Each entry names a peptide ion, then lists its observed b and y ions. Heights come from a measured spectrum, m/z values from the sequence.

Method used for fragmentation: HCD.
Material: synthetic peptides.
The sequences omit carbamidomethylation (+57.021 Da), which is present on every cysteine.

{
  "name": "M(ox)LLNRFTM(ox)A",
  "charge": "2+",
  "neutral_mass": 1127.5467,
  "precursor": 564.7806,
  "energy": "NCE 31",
  "ions": [[868.435,1000,"y7"],[755.350,486,"y6"],[261.127,388,"b2"],[374.211,287,"b3"],[981.519,226,"y8"],[237.090,199,"y2"],[892.471,193,"b7"]]
}

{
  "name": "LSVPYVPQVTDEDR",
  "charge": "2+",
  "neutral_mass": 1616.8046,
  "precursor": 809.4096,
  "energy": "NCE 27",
  "ions": [[959.443,1000,"y8"],[659.817,505,"y11 2+"],[1318.627,316,"y11"],[1058.511,88,"y9"],[480.225,87,"y8 2+"],[709.352,81,"y12 2+"],[529.759,53,"y9 2+"],[1221.575,50,"y10"],[201.123,39,"b2"],[635.263,33,"y5"],[560.308,30,"b5"],[419.188,26,"y3"],[175.119,23,"y1"],[659.376,21,"b6"],[734.332,19,"y6"],[862.390,14,"y7"],[290.146,12,"y2"],[300.192,8,"b3"],[534.215,7,"y4"],[397.245,5,"b4"],[1417.696,5,"y12"],[611.291,2,"y10 2+"],[431.699,1,"y7 2+"]]
}

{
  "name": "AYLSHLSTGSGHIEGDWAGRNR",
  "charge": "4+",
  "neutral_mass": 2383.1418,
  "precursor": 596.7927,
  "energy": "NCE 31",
  "ions": [[380.204,1000,"y6 2+"],[235.108,760,"b2"],[587.292,671,"y10 2+"],[538.257,646,"y15 3+"],[850.398,620,"y16 2+"],[717.354,598,"y20 3+"],[650.649,566,"y18 3+"],[679.660,561,"y19 3+"],[906.940,440,"y17 2+"],[567.268,418,"y16 3+"],[530.750,404,"y9 2+"],[604.963,324,"y17 3+"],[175.119,314,"y1"],[756.359,277,"y14 2+"],[606.294,275,"b12 2+"],[466.228,258,"y8 2+"],[572.283,201,"b5"],[813.381,189,"b16 2+"],[806.882,163,"y15 2+"],[437.550,149,"y11 3+"],[655.821,135,"y11 2+"],[727.848,134,"y13 2+"],[348.192,115,"b3"],[699.336,111,"b20 3+"],[435.224,85,"b4"],[485.568,83,"y13 3+"],[504.575,81,"y14 3+"]]
}

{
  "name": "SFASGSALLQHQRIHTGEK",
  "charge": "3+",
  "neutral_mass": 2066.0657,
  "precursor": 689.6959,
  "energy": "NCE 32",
  "ions": [[916.990,1000,"y17 2+"],[881.471,844,"y16 2+"],[235.108,590,"b2"],[837.955,415,"y15 2+"],[306.145,208,"b3"],[673.868,172,"y11 2+"],[809.445,169,"y14 2+"],[730.410,157,"y12 2+"],[147.113,153,"y1"],[434.225,147,"y4"],[765.929,120,"y13 2+"],[333.177,99,"y3"],[1105.586,89,"y9"],[617.326,73,"y10 2+"],[817.432,73,"b15 2+"],[1346.729,72,"y11"],[968.527,68,"y8"]]
}

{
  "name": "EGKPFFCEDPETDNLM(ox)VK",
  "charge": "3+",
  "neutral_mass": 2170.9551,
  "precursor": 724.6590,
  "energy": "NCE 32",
  "ions": [[531.760,1000,"y9 2+"],[836.418,890,"y7"],[1062.514,664,"y9"],[1110.456,403,"b9"],[735.371,339,"y6"],[620.344,321,"y5"],[965.461,293,"y8"],[393.217,284,"y3"],[706.356,203,"b6"],[147.113,173,"y1"],[246.181,139,"y2"],[506.301,137,"y4"],[559.287,122,"b5"],[866.387,81,"b7"],[1177.541,79,"y10"],[995.429,74,"b8"],[315.166,64,"b3"],[1306.583,38,"y11"],[929.405,36,"y15 2+"],[589.274,35,"y10 2+"],[604.258,35,"b10 2+"],[418.713,23,"y7 2+"],[187.071,20,"b2"],[412.219,20,"b4"],[433.697,20,"b7 2+"],[555.732,19,"b9 2+"],[719.303,16,"b12 2+"],[368.189,14,"y6 2+"],[1013.432,12,"b17 2+"],[993.453,11,"y16 2+"],[498.218,11,"b8 2+"],[1336.551,11,"b11"],[1466.614,9,"y12"]]
}

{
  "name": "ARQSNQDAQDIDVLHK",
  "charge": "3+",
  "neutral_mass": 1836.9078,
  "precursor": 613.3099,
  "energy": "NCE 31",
  "ions": [[800.365,1000,"b7"],[839.462,979,"y7"],[611.351,761,"y5"],[557.279,644,"b5"],[871.402,641,"b8"],[400.686,551,"b7 2+"],[284.172,497,"y2"],[967.521,464,"y8"],[724.435,459,"y6"],[685.338,393,"b6"],[496.324,275,"y4"],[397.256,266,"y3"],[1114.487,241,"b10"],[443.236,229,"b4"],[1038.558,228,"y9"],[436.204,223,"b8 2+"],[343.172,198,"b6 2+"],[279.143,170,"b5 2+"],[1153.585,159,"y10"],[147.113,155,"y1"],[228.146,153,"b2"],[999.460,122,"b9"],[557.747,117,"b10 2+"],[356.204,108,"b3"],[362.721,100,"y6 2+"],[671.803,85,"b12 2+"],[519.783,41,"y9 2+"],[484.264,37,"y8 2+"],[721.337,36,"b13 2+"],[420.235,31,"y7 2+"],[500.234,30,"b9 2+"]]
}

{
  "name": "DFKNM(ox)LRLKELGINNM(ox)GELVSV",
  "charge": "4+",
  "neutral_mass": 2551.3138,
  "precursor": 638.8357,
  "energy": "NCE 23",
  "ions": [[205.118,1000,"y2"],[750.385,946,"b19 3+"],[712.691,836,"b18 3+"],[783.408,321,"b20 3+"],[118.086,240,"y1"],[1125.074,190,"b19 2+"],[812.419,144,"b21 3+"],[1068.532,137,"b18 2+"],[669.677,55,"b17 3+"],[304.187,49,"y3"],[787.940,48,"b13 2+"],[650.669,46,"b16 3+"],[603.335,22,"y6"],[721.382,16,"y19 3+"],[263.103,11,"b2"]]
}

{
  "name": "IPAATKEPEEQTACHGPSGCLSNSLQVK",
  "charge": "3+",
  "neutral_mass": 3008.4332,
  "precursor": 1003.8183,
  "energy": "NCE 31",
  "ions": [[1150.026,1000,"y21 2+"],[711.404,889,"b7"],[1346.673,875,"y13"],[246.181,648,"y2"],[1289.652,623,"y12"],[353.218,497,"b4"],[147.113,475,"y1"],[1214.547,451,"y22 2+"],[211.144,450,"b2"],[582.361,442,"b6"],[282.181,440,"b3"],[454.266,348,"b5"],[972.457,311,"y18 2+"],[832.391,297,"b15 2+"],[1278.594,296,"y23 2+"],[775.431,292,"y7"],[1483.732,244,"y14"],[822.385,228,"y15 2+"],[1218.550,223,"b23 2+"],[860.902,215,"b16 2+"],[374.240,213,"y3"],[742.370,184,"y14 2+"],[487.324,170,"y4"]]
}

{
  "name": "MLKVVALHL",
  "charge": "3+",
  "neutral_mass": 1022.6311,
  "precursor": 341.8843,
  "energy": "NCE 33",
  "ions": [[269.161,1000,"y2"],[453.282,218,"y4"],[382.245,171,"y3"],[552.350,149,"y5"],[651.419,129,"y6"],[472.295,92,"b4"],[132.102,78,"y1"],[390.261,46,"y7 2+"],[245.132,34,"b2"],[779.514,24,"y7"],[373.227,21,"b3"]]
}

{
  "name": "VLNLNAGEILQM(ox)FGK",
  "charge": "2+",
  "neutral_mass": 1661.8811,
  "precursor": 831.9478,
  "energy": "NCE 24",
  "ions": [[1038.529,1000,"y9"],[327.203,866,"b3"],[1223.609,787,"y11"],[1109.566,548,"y10"],[739.381,424,"y6"],[626.297,335,"y5"],[852.465,307,"y7"],[625.367,294,"b6"],[498.238,260,"y4"],[213.160,252,"b2"],[440.287,245,"b4"],[725.872,226,"y13 2+"],[204.134,209,"y2"],[351.203,207,"y3"],[1336.693,189,"y12"],[554.330,176,"b5"],[981.507,153,"y8"],[1450.736,143,"y13"],[924.515,96,"b9"],[811.431,94,"b8"],[782.414,79,"y14 2+"],[1037.599,68,"b10"],[668.850,62,"y12 2+"],[147.113,40,"y1"],[682.388,38,"b7"],[1312.693,35,"b12"],[612.308,35,"y11 2+"],[1165.658,33,"b11"],[1459.761,32,"b13"],[1516.783,9,"b14"],[555.287,4,"y10 2+"]]
}

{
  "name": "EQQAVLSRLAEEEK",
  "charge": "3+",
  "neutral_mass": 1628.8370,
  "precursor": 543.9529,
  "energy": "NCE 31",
  "ions": [[537.793,1000,"y9 2+"],[622.846,737,"y11 2+"],[686.875,628,"y12 2+"],[587.327,572,"y10 2+"],[481.251,229,"y8 2+"],[276.155,109,"y2"],[147.113,99,"y1"],[258.108,57,"b2"],[405.198,32,"y3"],[605.278,30,"y5"],[1074.579,30,"y9"],[534.241,29,"y4"],[961.495,26,"y8"],[437.735,25,"y7 2+"],[669.357,22,"b6"],[718.362,22,"y6"],[750.904,19,"y13 2+"],[1173.647,14,"y10"],[386.167,13,"b3"],[756.389,8,"b7"],[457.204,7,"b4"],[874.463,6,"y7"]]
}

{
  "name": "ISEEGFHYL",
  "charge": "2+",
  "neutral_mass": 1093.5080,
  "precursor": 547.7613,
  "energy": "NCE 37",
  "ions": [[432.224,1000,"y3"],[981.431,461,"y8"],[201.123,304,"b2"],[636.314,244,"y5"],[295.165,206,"y2"],[765.357,195,"y6"],[894.399,129,"y7"],[963.421,93,"b8"],[579.293,76,"y4"],[132.102,46,"y1"],[330.166,24,"b3"],[318.661,20,"y5 2+"],[800.357,14,"b7"],[459.209,12,"b4"]]
}

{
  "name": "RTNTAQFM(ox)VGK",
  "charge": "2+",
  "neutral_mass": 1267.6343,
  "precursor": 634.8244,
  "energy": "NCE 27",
  "ions": [[204.134,1000,"y2"],[1065.515,677,"b9"],[966.446,675,"b8"],[672.342,655,"b6"],[303.203,590,"y3"],[819.411,589,"b7"],[483.727,447,"b8 2+"],[410.209,371,"b7 2+"],[1122.536,292,"b10"],[147.113,269,"y1"],[544.284,192,"b5"],[450.238,181,"y4"],[506.250,106,"y9 2+"],[336.675,90,"b6 2+"],[473.247,80,"b4"],[561.772,74,"b10 2+"],[725.365,69,"y6"],[1011.493,50,"y9"],[372.199,44,"b3"],[1112.541,43,"y10"],[796.402,36,"y7"],[897.450,24,"y8"],[272.646,23,"b5 2+"],[258.156,19,"b2"]]
}

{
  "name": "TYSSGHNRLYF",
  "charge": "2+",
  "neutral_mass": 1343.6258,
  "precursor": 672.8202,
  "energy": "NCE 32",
  "ions": [[1080.522,1000,"y9"],[993.490,319,"y8"],[265.118,299,"b2"],[906.458,258,"y7"],[452.207,229,"b8 2+"],[540.765,227,"y9 2+"],[712.378,217,"y5"],[849.437,171,"y6"],[508.749,137,"b9 2+"],[590.281,116,"b10 2+"],[166.086,106,"y1"],[622.296,97,"y10 2+"],[497.249,89,"y8 2+"],[329.150,79,"y2"],[425.222,77,"y6 2+"],[352.150,70,"b3"],[598.335,61,"y4"],[1016.491,58,"b9"],[453.733,57,"y7 2+"],[903.407,49,"b8"],[1243.585,37,"y10"],[633.263,34,"b6"]]
}